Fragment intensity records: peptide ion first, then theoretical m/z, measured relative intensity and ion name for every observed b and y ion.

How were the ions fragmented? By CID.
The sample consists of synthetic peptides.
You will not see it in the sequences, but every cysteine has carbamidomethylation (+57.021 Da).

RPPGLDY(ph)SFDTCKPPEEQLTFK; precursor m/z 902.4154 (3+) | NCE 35
254.161	4	b2
294.181	1	y2
395.229	3	y3
408.235	1	b4
496.258	2	y8++
508.313	2	y4
521.319	2	b5
544.785	19	y9++
557.242	1	b9++
608.832	5	y10++
614.755	4	b10++
636.346	14	b6
665.279	6	b11++
688.848	3	y11++
739.371	21	y12++
745.294	3	b12++
765.414	5	y6
796.885	48	y13++
809.342	7	b13++
857.868	4	b14++
870.419	15	y14++
879.376	4	b7
894.457	2	y7
966.408	3	b8
970.916	2	b16++
991.509	9	y8
1035.450	7	y16++
1088.562	100	y9
1092.963	1	y17++
1099.467	3	b18++
1113.476	6	b9
1149.505	3	y18++
1156.009	2	b19++
1178.016	12	y19++
1206.532	3	b20++
1216.657	4	y10
1226.543	46	y20++
1228.503	24	b10
1275.069	4	y21++
1280.067	2	b21++
1329.551	4	b11
1376.688	1	y11
1477.736	2	y12
1489.582	6	b12
1617.677	3	b13

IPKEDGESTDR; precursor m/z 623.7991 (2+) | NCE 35
339.239	3	b3
468.282	3	b4
478.226	5	y4
518.731	52	y9++
567.257	100	y10++
583.309	5	b5
607.268	1	y5
664.290	13	y6
769.373	2	b7
779.317	11	y7
908.359	19	y8
1036.454	10	y9
1072.479	5	b10
1133.507	2	y10

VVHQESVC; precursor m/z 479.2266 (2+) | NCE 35
179.048	83	y1
199.144	1	b2
278.117	15	y2
336.203	5	b3
365.149	8	y3
380.158	2	y6++
390.206	3	b7++
464.262	5	b4
494.192	1	y4
593.304	14	b5
622.250	4	y5
680.336	19	b6
759.309	5	y6
779.405	100	b7